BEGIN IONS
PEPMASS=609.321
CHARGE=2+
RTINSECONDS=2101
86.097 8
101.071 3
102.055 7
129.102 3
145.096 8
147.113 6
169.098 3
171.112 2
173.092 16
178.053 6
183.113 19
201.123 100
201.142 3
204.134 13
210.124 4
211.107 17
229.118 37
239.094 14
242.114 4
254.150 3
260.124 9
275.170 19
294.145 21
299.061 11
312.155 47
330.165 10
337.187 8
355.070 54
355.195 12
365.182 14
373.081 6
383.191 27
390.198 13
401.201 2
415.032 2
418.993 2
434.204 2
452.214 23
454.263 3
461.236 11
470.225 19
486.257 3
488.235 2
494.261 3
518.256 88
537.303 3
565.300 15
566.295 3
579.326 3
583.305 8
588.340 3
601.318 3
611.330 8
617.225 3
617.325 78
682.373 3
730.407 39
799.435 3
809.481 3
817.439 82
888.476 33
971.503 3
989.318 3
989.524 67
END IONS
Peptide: EVTASLVGADAGK
Confidence: 99%
Modifications: none
Formula: C51H88N14O20
Theoretical neutral mass: 1216.6299 Da
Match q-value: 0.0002
Protein match: Allophycocyanin beta chain (apcB, Q01952)
Protein's organism: Synechocystis sp.
Order not shown by the fragments: E1-V2
Annotated peaks: immonium L/I 86.097 | a1 102.055 | y1-H2O 129.102 | internal-TA-CO 145.096 | y1 147.113 | internal-TA 173.092 | a2 201.123 | y2 204.134 | b2-H2O 211.107 | b2 229.118 | internal-TAS-H2O 242.114 | internal-TAS 260.124 | y3 275.170 | b3-H2O 312.155 | b3 330.165 | b4-H2O 383.191 | y4 390.198 | b4 401.201 | y5 461.236 | b5-H2O 470.225 | y11-H2O++ 486.257 | b5 488.235 | y6 518.256 | b6-H2O 583.305 | b6 601.318 | y7 617.325 | b7-H2O 682.373 | y8 730.407 | y9-H2O 799.435 | y9 817.439 | y10 888.476 | y11 989.524

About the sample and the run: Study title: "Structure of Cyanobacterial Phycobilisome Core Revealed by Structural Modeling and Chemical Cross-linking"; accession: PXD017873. Derived from Synechocystis sp. PCC 6803 substr. GT-S. The study aims to model the structure of the cyanobacterial phycobilisome core and its coupling to the photosystems. Isolated phycobilisome core preparations were cross-linked with an isotope-coded cross-linker, and the cross-links were identified by mass spectrometry. The cross-link restraints were combined with homology modeling. The sample: treatment: BS3 chemical cross-linking. The proteins underwent trypsin digestion. The data come from Q Exactive HF.